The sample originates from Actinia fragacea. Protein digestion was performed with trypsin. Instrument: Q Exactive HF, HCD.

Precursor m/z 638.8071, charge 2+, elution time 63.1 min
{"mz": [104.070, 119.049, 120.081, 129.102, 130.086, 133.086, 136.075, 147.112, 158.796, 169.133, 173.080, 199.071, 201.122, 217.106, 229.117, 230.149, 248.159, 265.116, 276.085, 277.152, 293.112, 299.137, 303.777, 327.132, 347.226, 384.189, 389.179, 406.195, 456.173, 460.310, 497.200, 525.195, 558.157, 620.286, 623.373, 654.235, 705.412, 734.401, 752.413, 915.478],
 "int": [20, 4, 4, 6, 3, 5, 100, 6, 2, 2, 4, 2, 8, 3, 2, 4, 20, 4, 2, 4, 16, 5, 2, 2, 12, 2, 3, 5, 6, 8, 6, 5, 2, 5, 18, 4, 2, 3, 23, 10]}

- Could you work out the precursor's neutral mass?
  That works out to 1275.600 Da: (m/z − 1.00728) × 2.

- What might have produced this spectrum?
  [-17.0265]-QSYYEYLVTK
Reliability: 99%

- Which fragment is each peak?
  - y1 +K, 147.112
- y2 +T, 248.159
- y3 +V, 347.226
- y4 +L, 460.310
- y5 +Y, 623.373
- y6 +E, 752.413
- y7 +Y, 915.478
- b2 +[-17.0265]-QS, 199.071
- b4 +YY, 525.195
- b5 +E, 654.235
- y1-H2O, 129.102
- y1-NH3, 130.086
- y2-H2O, 230.149
- y6-H2O, 734.401
- a4, 497.200
- int(VT), 201.122
- int(YE-CO), 265.116
- int(YL), 277.152
- int(YE), 293.112
- int(YY-CO), 299.137
- int(YY), 327.132
- int(EYL), 406.195
- int(YYE), 456.173
- Y immonium, 136.075

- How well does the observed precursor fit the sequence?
  The m/z calculates to 638.8084, so the error is -2.1 ppm.

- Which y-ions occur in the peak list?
  y1, y2, y3, y4, y5, y6 and y7.